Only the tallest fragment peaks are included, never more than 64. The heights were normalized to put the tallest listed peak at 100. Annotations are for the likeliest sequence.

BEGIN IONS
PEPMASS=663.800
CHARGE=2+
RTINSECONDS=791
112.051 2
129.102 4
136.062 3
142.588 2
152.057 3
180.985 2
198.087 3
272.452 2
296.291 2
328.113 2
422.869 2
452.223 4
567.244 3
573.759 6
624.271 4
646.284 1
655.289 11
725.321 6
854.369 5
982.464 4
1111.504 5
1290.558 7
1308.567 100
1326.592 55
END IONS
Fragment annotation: b2-H2O+ 198.09 | b3-NH3+ 328.11 | y3+ 452.22 | y4+ 567.24 | y5+ 624.27 | precursor-NH3++ 655.29 | y6+ 725.32 | y7+ 854.37 | y8+ 982.46 | y9+ 1111.50 | precursor+ 1326.59
Candidate: QSEKETGDRNY (99%)
Mods: none | Share of listed intensity explained: 42% | Bond coverage: 7 of 10 | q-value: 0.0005 | Protein's organism: Homo sapiens | Measured neutral mass: 1325.585 Da | Residues the ladder does not order: Q1-S2, R9-Y11

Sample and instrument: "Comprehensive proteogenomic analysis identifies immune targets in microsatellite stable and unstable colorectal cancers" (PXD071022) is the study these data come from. This sample is of Homo sapiens origin. The peptides under study were measured in the absence of a protease digestion step. Measurements were performed with Orbitrap Ascend as the instrument.